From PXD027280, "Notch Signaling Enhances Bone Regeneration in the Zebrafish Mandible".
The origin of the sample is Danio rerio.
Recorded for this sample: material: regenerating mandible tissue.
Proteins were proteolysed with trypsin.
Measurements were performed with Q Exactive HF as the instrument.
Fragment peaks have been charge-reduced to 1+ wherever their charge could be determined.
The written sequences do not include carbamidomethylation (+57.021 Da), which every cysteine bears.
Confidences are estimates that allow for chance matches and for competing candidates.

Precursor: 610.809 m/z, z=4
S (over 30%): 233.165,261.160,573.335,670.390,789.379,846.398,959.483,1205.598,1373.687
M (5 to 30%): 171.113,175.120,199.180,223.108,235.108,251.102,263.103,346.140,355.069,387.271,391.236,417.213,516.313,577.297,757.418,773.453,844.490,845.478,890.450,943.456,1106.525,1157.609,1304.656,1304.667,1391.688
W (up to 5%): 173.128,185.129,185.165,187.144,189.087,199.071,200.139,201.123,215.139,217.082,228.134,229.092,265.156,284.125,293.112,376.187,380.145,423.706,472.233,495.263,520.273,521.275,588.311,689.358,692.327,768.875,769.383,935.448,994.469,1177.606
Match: DTPLEHHLYVVSYESPGEIVR
Estimated confidence: firm
Modified residues: none | Matched intensity: 42% | Residues the ladder does not order: D1-T2, P3-L8, Y13-E14, I19-V20
Peaks accounted for:
m/z 670.390: y6
m/z 1373.687: b12-H2O
m/z 573.335: y5
m/z 1205.598: b10
m/z 757.418: y7
m/z 1106.525: b9
m/z 1304.667: b11
m/z 175.120: y1
m/z 1391.688: b12
m/z 943.456: b8
m/z 516.313: y4
m/z 387.271: y3
m/z 380.145: SYE internal
m/z 1177.606: a10
m/z 189.087: a2
m/z 284.125: PGE internal
m/z 217.082: b2
m/z 199.071: b2-H2O
m/z 472.233: b8++
m/z 769.383: b13-H2O++ M+1
m/z 768.875: b13-H2O++